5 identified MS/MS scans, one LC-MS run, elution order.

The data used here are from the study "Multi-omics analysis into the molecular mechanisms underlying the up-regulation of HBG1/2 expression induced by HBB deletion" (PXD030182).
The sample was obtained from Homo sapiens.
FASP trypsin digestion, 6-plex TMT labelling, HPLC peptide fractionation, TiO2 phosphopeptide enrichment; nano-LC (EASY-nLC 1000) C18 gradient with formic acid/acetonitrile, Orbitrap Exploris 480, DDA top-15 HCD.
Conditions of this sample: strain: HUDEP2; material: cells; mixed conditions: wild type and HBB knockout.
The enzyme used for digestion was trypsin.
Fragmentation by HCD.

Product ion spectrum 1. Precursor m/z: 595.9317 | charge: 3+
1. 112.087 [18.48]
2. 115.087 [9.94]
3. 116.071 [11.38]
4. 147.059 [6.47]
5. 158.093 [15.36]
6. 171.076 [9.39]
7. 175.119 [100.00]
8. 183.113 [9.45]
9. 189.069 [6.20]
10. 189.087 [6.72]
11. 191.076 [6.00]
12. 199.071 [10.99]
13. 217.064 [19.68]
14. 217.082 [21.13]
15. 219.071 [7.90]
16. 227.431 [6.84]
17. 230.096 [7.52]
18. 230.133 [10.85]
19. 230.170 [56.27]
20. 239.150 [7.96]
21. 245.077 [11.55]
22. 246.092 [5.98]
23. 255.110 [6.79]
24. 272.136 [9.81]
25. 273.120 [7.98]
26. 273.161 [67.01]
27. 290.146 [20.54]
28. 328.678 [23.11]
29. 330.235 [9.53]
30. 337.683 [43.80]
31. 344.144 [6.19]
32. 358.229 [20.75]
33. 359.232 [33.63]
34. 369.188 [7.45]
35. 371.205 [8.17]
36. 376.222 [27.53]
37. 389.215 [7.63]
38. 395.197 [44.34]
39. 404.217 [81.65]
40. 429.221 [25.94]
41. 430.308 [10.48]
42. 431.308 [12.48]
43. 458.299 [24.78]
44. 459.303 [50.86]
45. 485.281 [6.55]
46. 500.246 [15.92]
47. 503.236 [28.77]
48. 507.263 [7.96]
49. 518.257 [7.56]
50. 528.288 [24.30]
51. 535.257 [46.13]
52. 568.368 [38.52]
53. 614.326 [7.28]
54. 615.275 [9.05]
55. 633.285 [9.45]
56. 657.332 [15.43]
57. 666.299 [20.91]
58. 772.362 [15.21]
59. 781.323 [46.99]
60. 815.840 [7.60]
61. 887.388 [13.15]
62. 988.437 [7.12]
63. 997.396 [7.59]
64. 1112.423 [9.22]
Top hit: [+229.1629]-C[+71.0371]MMDTDDEVRDR (fairly confident, 90%)
Protein match: Coatomer subunit gamma-2 (COPG2, Q9UBF2)
Fragment matches:
1. 112.087 [18.48] imm. R-17
2. 115.087 [9.94] unknown
3. 116.071 [11.38] unknown
4. 147.059 [6.47] unknown
5. 158.093 [15.36] y1-17
6. 171.076 [9.39] unknown
7. 175.119 [100.00] y1
8. 183.113 [9.45] unknown
9. 189.069 [6.20] unknown
10. 189.087 [6.72] DT-28 internal
11. 191.076 [6.00] unknown
12. 199.071 [10.99] DT-18 internal
13. 217.064 [19.68] unknown
14. 217.082 [21.13] DT internal
15. 219.071 [7.90] unknown
16. 227.431 [6.84] unknown
17. 230.096 [7.52] unknown
18. 230.133 [10.85] unknown
19. 230.170 [56.27] whole tag
20. 239.150 [7.96] unknown
21. 245.077 [11.55] DE internal
22. 246.092 [5.98] unknown
23. 255.110 [6.79] unknown
24. 272.136 [9.81] y2-18
25. 273.120 [7.98] y2-17
26. 273.161 [67.01] y4^2+
27. 290.146 [20.54] y2
28. 328.678 [23.11] y5-18^2+
29. 330.235 [9.53] unknown
30. 337.683 [43.80] y5^2+
31. 344.144 [6.19] DEV internal
32. 358.229 [20.75] unknown
33. 359.232 [33.63] unknown
34. 369.188 [7.45] unknown
35. 371.205 [8.17] VRD internal
36. 376.222 [27.53] a1
37. 389.215 [7.63] unknown
38. 395.197 [44.34] y6^2+
39. 404.217 [81.65] b1
40. 429.221 [25.94] y3-17
41. 430.308 [10.48] unknown
42. 431.308 [12.48] unknown
43. 458.299 [24.78] unknown
44. 459.303 [50.86] unknown
45. 485.281 [6.55] unknown
46. 500.246 [15.92] DEVR internal
47. 503.236 [28.77] y8^2+
48. 507.263 [7.96] a2
49. 518.257 [7.56] unknown
50. 528.288 [24.30] y4-17
51. 535.257 [46.13] b2
52. 568.368 [38.52] unknown
53. 614.326 [7.28] unknown
54. 615.275 [9.05] unknown
55. 633.285 [9.45] unknown
56. 657.332 [15.43] y5-17
57. 666.299 [20.91] b3
58. 772.362 [15.21] y6-17
59. 781.323 [46.99] b4
60. 815.840 [7.60] unknown
61. 887.388 [13.15] y7-17
62. 988.437 [7.12] y8-17
63. 997.396 [7.59] b6
64. 1112.423 [9.22] b7

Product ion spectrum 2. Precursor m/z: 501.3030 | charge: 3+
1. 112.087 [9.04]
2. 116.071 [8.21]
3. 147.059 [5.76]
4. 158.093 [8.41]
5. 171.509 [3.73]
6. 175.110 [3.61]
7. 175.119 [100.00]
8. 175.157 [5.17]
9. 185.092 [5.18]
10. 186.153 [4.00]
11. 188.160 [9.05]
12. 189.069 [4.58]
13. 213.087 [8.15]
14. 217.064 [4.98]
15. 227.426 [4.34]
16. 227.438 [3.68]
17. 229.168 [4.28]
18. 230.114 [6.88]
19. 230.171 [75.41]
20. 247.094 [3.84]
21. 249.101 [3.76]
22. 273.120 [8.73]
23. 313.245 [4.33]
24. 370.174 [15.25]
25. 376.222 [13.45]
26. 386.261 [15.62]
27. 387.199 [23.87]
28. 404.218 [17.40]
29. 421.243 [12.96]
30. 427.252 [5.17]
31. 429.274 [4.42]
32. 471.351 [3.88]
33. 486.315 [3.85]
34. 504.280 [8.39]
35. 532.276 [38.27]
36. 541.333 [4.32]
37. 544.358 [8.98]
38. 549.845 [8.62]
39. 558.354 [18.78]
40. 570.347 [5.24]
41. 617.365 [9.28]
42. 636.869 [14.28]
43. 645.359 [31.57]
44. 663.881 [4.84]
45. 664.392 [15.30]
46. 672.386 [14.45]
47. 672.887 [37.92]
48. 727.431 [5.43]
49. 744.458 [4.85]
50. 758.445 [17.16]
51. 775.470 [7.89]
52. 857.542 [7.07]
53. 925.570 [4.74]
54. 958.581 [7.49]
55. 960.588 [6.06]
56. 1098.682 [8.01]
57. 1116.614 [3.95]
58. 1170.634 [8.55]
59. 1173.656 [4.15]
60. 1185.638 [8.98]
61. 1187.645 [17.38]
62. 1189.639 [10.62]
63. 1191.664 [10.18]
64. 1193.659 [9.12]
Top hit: [+229.1629]-C[+71.0371]QLIK[+229.1629]PDR (fairly confident, 90%)
Fragment matches:
1. 112.087 [9.04] imm. R-17
2. 116.071 [8.21] unknown
3. 147.059 [5.76] unknown
4. 158.093 [8.41] y1-17
5. 171.509 [3.73] unknown
6. 175.110 [3.61] unknown
7. 175.119 [100.00] y1
8. 175.157 [5.17] unknown
9. 185.092 [5.18] PD-28 internal
10. 186.153 [4.00] unknown
11. 188.160 [9.05] unknown
12. 189.069 [4.58] unknown
13. 213.087 [8.15] PD internal
14. 217.064 [4.98] unknown
15. 227.426 [4.34] unknown
16. 227.438 [3.68] unknown
17. 229.168 [4.28] unknown
18. 230.114 [6.88] unknown
19. 230.171 [75.41] whole tag
20. 247.094 [3.84] unknown
21. 249.101 [3.76] unknown
22. 273.120 [8.73] y2-17
23. 313.245 [4.33] unknown
24. 370.174 [15.25] y3-17
25. 376.222 [13.45] a1
26. 386.261 [15.62] unknown
27. 387.199 [23.87] y3
28. 404.218 [17.40] b1
29. 421.243 [12.96] unknown
30. 427.252 [5.17] unknown
31. 429.274 [4.42] y5^2+
32. 471.351 [3.88] IK[+229.1629] internal
33. 486.315 [3.85] unknown
34. 504.280 [8.39] a2
35. 532.276 [38.27] b2
36. 541.333 [4.32] y7-17^2+
37. 544.358 [8.98] unknown
38. 549.845 [8.62] y7^2+
39. 558.354 [18.78] b5^2+
40. 570.347 [5.24] K[+229.1629]PD internal
41. 617.365 [9.28] a3
42. 636.869 [14.28] unknown
43. 645.359 [31.57] b3
44. 663.881 [4.84] unknown
45. 664.392 [15.30] b7^2+
46. 672.386 [14.45] unknown
47. 672.887 [37.92] unknown
48. 727.431 [5.43] y4-17
49. 744.458 [4.85] y4
50. 758.445 [17.16] b4
51. 775.470 [7.89] unknown
52. 857.542 [7.07] y5
53. 925.570 [4.74] unknown
54. 958.581 [7.49] unknown
55. 960.588 [6.06] unknown
56. 1098.682 [8.01] y7
57. 1116.614 [3.95] unknown
58. 1170.634 [8.55] unknown
59. 1173.656 [4.15] unknown
60. 1185.638 [8.98] unknown
61. 1187.645 [17.38] unknown
62. 1189.639 [10.62] unknown
63. 1191.664 [10.18] unknown
64. 1193.659 [9.12] unknown

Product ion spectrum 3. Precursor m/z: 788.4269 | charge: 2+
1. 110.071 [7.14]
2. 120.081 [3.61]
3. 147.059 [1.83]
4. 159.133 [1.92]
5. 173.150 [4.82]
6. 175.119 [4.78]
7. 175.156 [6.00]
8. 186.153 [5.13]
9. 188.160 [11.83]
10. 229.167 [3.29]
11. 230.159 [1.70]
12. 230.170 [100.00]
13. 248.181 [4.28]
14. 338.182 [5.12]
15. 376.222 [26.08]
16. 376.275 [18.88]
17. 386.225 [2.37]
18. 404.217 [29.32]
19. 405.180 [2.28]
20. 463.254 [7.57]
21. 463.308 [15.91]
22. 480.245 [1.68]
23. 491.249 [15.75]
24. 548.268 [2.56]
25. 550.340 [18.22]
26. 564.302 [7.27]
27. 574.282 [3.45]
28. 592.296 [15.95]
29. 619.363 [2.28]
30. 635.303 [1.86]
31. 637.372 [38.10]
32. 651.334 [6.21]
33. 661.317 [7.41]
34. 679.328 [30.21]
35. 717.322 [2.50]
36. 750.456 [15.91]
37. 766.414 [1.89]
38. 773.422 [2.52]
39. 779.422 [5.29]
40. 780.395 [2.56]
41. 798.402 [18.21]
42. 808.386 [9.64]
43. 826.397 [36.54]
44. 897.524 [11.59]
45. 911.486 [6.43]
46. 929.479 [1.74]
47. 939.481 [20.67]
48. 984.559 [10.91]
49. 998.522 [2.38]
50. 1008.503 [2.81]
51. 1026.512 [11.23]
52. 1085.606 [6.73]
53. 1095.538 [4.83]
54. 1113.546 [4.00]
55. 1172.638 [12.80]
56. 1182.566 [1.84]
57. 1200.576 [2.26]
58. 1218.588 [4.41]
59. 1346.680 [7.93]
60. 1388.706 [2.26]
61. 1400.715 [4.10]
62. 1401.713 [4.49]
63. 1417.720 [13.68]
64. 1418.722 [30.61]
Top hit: [+229.1629]-C[+71.0371]STSFISSSK[+229.1629] (fairly confident, 90%)
Protein match: E3 ubiquitin-protein ligase UBR1 (UBR1, Q8IWV7)
Fragment matches:
1. 110.071 [7.14] unknown
2. 120.081 [3.61] imm. F
3. 147.059 [1.83] unknown
4. 159.133 [1.92] unknown
5. 173.150 [4.82] unknown
6. 175.119 [4.78] unknown
7. 175.156 [6.00] unknown
8. 186.153 [5.13] unknown
9. 188.160 [11.83] unknown
10. 229.167 [3.29] unknown
11. 230.159 [1.70] unknown
12. 230.170 [100.00] whole tag
13. 248.181 [4.28] unknown
14. 338.182 [5.12] unknown
15. 376.222 [26.08] a1
16. 376.275 [18.88] y1
17. 386.225 [2.37] unknown
18. 404.217 [29.32] b1
19. 405.180 [2.28] unknown
20. 463.254 [7.57] a2
21. 463.308 [15.91] y2
22. 480.245 [1.68] unknown
23. 491.249 [15.75] b2
24. 548.268 [2.56] unknown
25. 550.340 [18.22] y3
26. 564.302 [7.27] a3
27. 574.282 [3.45] b3-18
28. 592.296 [15.95] b3
29. 619.363 [2.28] y4-18
30. 635.303 [1.86] unknown
31. 637.372 [38.10] y4
32. 651.334 [6.21] a4
33. 661.317 [7.41] b4-18
34. 679.328 [30.21] b4
35. 717.322 [2.50] unknown
36. 750.456 [15.91] y5
37. 766.414 [1.89] unknown
38. 773.422 [2.52] unknown
39. 779.422 [5.29] prec-18^2+
40. 780.395 [2.56] unknown
41. 798.402 [18.21] a5
42. 808.386 [9.64] b5-18
43. 826.397 [36.54] b5
44. 897.524 [11.59] y6
45. 911.486 [6.43] a6
46. 929.479 [1.74] unknown
47. 939.481 [20.67] b6
48. 984.559 [10.91] y7
49. 998.522 [2.38] a7
50. 1008.503 [2.81] b7-18
51. 1026.512 [11.23] b7
52. 1085.606 [6.73] y8
53. 1095.538 [4.83] b8-18
54. 1113.546 [4.00] b8
55. 1172.638 [12.80] y9
56. 1182.566 [1.84] b9-18
57. 1200.576 [2.26] b9
58. 1218.588 [4.41] unknown
59. 1346.680 [7.93] unknown
60. 1388.706 [2.26] unknown
61. 1400.715 [4.10] unknown
62. 1401.713 [4.49] unknown
63. 1417.720 [13.68] unknown
64. 1418.722 [30.61] unknown

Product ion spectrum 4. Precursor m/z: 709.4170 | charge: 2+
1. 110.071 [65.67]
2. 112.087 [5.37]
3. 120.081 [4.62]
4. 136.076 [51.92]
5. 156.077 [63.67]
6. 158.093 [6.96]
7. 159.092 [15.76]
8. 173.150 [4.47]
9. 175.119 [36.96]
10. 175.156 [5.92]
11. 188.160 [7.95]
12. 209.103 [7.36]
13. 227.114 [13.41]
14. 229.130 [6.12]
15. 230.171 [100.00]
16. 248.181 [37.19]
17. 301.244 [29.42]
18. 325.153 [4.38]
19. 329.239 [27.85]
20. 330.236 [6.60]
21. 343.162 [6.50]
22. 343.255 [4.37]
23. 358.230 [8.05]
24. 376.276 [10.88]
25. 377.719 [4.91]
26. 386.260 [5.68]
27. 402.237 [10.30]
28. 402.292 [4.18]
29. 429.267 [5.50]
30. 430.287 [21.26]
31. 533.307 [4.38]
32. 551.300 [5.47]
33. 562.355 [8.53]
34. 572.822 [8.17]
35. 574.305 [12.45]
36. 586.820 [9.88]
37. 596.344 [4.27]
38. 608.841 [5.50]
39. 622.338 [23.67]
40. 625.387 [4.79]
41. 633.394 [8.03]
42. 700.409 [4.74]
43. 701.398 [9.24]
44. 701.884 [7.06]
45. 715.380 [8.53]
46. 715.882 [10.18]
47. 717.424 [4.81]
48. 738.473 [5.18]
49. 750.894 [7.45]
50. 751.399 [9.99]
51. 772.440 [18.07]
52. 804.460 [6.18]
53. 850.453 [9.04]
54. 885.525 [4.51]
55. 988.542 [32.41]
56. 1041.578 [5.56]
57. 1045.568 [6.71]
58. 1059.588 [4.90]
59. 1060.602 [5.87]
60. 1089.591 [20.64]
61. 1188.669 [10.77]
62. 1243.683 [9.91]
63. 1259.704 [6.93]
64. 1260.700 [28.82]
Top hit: (tmt)-VTPSSAISSIAR (confident, 99%)
Precursor mass error: +3.9 ppm | Matched intensity: 39% | Cleavages seen: 8 of 11 | Protein match: Enhancer of polycomb homolog 2 (EPC2, Q52LR7) | Order not shown by the fragments: P3-S4, I10-A11
Fragment matches:
1. 110.071 [65.67] unknown
2. 112.087 [5.37] imm. R-17
3. 120.081 [4.62] unknown
4. 136.076 [51.92] unknown
5. 156.077 [63.67] unknown
6. 158.093 [6.96] y1-17
7. 159.092 [15.76] unknown
8. 173.150 [4.47] unknown
9. 175.119 [36.96] y1
10. 175.156 [5.92] unknown
11. 188.160 [7.95] unknown
12. 209.103 [7.36] unknown
13. 227.114 [13.41] unknown
14. 229.130 [6.12] y2-17
15. 230.171 [100.00] whole tag
16. 248.181 [37.19] unknown
17. 301.244 [29.42] a1
18. 325.153 [4.38] unknown
19. 329.239 [27.85] b1
20. 330.236 [6.60] unknown
21. 343.162 [6.50] PSSA internal
22. 343.255 [4.37] unknown
23. 358.230 [8.05] unknown
24. 376.276 [10.88] unknown
25. 377.719 [4.91] unknown
26. 386.260 [5.68] unknown
27. 402.237 [10.30] unknown
28. 402.292 [4.18] a2
29. 429.267 [5.50] unknown
30. 430.287 [21.26] b2
31. 533.307 [4.38] y5
32. 551.300 [5.47] unknown
33. 562.355 [8.53] unknown
34. 572.822 [8.17] unknown
35. 574.305 [12.45] unknown
36. 586.820 [9.88] unknown
37. 596.344 [4.27] unknown
38. 608.841 [5.50] unknown
39. 622.338 [23.67] unknown
40. 625.387 [4.79] unknown
41. 633.394 [8.03] unknown
42. 700.409 [4.74] prec-18^2+
43. 701.398 [9.24] b5
44. 701.884 [7.06] unknown
45. 715.380 [8.53] unknown
46. 715.882 [10.18] unknown
47. 717.424 [4.81] y7
48. 738.473 [5.18] unknown
49. 750.894 [7.45] unknown
50. 751.399 [9.99] unknown
51. 772.440 [18.07] b6
52. 804.460 [6.18] y8
53. 850.453 [9.04] unknown
54. 885.525 [4.51] b7
55. 988.542 [32.41] y10
56. 1041.578 [5.56] b9-18
57. 1045.568 [6.71] unknown
58. 1059.588 [4.90] b9
59. 1060.602 [5.87] unknown
60. 1089.591 [20.64] y11
61. 1188.669 [10.77] unknown
62. 1243.683 [9.91] unknown
63. 1259.704 [6.93] unknown
64. 1260.700 [28.82] unknown

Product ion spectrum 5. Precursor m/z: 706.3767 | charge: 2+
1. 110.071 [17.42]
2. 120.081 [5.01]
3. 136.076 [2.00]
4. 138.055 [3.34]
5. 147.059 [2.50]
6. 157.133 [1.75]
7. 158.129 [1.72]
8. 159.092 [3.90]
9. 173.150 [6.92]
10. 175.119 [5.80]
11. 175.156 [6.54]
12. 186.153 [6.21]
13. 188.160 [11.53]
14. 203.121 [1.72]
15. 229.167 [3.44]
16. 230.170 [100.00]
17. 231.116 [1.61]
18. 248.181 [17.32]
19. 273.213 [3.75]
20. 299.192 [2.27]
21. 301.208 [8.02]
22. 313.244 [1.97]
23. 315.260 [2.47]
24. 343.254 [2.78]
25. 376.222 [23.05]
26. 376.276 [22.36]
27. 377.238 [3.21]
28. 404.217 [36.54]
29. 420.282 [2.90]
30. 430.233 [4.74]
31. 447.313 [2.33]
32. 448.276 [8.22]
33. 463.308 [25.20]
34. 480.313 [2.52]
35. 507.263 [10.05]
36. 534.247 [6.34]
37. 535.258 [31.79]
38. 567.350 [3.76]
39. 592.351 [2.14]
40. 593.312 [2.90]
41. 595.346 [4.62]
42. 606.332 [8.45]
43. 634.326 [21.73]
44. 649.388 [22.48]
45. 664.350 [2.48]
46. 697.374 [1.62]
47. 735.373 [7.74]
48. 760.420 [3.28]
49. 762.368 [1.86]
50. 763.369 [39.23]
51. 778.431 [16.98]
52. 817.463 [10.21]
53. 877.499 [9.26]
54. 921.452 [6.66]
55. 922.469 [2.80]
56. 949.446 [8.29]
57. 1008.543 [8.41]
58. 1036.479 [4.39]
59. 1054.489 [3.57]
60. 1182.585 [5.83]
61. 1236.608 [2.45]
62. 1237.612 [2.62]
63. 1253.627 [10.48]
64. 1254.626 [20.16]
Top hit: [+229.1629]-C[+71.0371]MVEWSK[+229.1629] (fairly confident, 90%)
Fragment matches:
1. 110.071 [17.42] unknown
2. 120.081 [5.01] unknown
3. 136.076 [2.00] unknown
4. 138.055 [3.34] unknown
5. 147.059 [2.50] unknown
6. 157.133 [1.75] unknown
7. 158.129 [1.72] unknown
8. 159.092 [3.90] imm. W
9. 173.150 [6.92] unknown
10. 175.119 [5.80] unknown
11. 175.156 [6.54] unknown
12. 186.153 [6.21] unknown
13. 188.160 [11.53] unknown
14. 203.121 [1.72] MV-28 internal
15. 229.167 [3.44] unknown
16. 230.170 [100.00] whole tag
17. 231.116 [1.61] MV internal
18. 248.181 [17.32] unknown
19. 273.213 [3.75] unknown
20. 299.192 [2.27] unknown
21. 301.208 [8.02] unknown
22. 313.244 [1.97] unknown
23. 315.260 [2.47] unknown
24. 343.254 [2.78] unknown
25. 376.222 [23.05] a1
26. 376.276 [22.36] y1
27. 377.238 [3.21] unknown
28. 404.217 [36.54] b1
29. 420.282 [2.90] unknown
30. 430.233 [4.74] unknown
31. 447.313 [2.33] unknown
32. 448.276 [8.22] unknown
33. 463.308 [25.20] y2
34. 480.313 [2.52] unknown
35. 507.263 [10.05] a2
36. 534.247 [6.34] unknown
37. 535.258 [31.79] b2
38. 567.350 [3.76] unknown
39. 592.351 [2.14] unknown
40. 593.312 [2.90] unknown
41. 595.346 [4.62] unknown
42. 606.332 [8.45] a3
43. 634.326 [21.73] b3
44. 649.388 [22.48] y3
45. 664.350 [2.48] unknown
46. 697.374 [1.62] prec-18^2+
47. 735.373 [7.74] a4
48. 760.420 [3.28] y4-18
49. 762.368 [1.86] unknown
50. 763.369 [39.23] b4
51. 778.431 [16.98] y4
52. 817.463 [10.21] unknown
53. 877.499 [9.26] y5
54. 921.452 [6.66] a5
55. 922.469 [2.80] unknown
56. 949.446 [8.29] b5
57. 1008.543 [8.41] y6
58. 1036.479 [4.39] b6
59. 1054.489 [3.57] unknown
60. 1182.585 [5.83] unknown
61. 1236.608 [2.45] unknown
62. 1237.612 [2.62] unknown
63. 1253.627 [10.48] unknown
64. 1254.626 [20.16] unknown